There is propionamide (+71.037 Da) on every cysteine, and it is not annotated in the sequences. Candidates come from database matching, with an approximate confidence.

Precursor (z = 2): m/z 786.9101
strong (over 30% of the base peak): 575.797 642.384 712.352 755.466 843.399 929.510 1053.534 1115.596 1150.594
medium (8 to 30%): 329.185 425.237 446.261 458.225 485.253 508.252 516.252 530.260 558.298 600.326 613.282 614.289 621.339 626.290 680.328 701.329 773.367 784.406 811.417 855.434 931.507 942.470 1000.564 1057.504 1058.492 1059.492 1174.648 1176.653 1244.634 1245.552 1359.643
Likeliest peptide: NTLEWCLPVIDAK - confident, 99%
Modifications: only the fixed ones | Chemical formula: C71H113N17O21S | Error: +2.5 ppm | From protein: Coatomer subunit delta (ARCN1, P48444) | Neutral mass: 1571.806 Da | Residues whose order the peaks leave open: N1-L3, P8-V9, I10-K13
Interpreted peaks:
y(6)	642.384
y(8)	929.510
y(9)	1115.596
y(7)	755.466
y(10)	1244.634
b(4)	458.225
y(4)	446.261
b(3)	329.185
PVID internal	425.237
b(5)-H2O	626.290
TLEW internal	530.260
y(9)++	558.298
Probable co-eluting peptide: IVIGMDVAASEFYR (2+, m/z 785.90): y(3) 485.253, y(5) 701.329, y(7) 843.399, y(8) 942.470, y(11) 1245.552

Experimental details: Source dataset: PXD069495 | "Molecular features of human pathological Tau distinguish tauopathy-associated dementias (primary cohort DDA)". Sample organism: Homo sapiens. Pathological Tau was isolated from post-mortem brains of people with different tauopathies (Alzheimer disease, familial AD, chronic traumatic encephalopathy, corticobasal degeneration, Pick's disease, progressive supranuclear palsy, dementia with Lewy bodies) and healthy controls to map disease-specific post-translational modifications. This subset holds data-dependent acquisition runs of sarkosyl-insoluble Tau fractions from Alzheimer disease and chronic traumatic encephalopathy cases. Experimental condition: material: cerebral cortex; clinical group: Alzheimer disease; extract: sarkosyl-insoluble fraction. Digest: trypsin. Mass spectrometer: timsTOF Pro.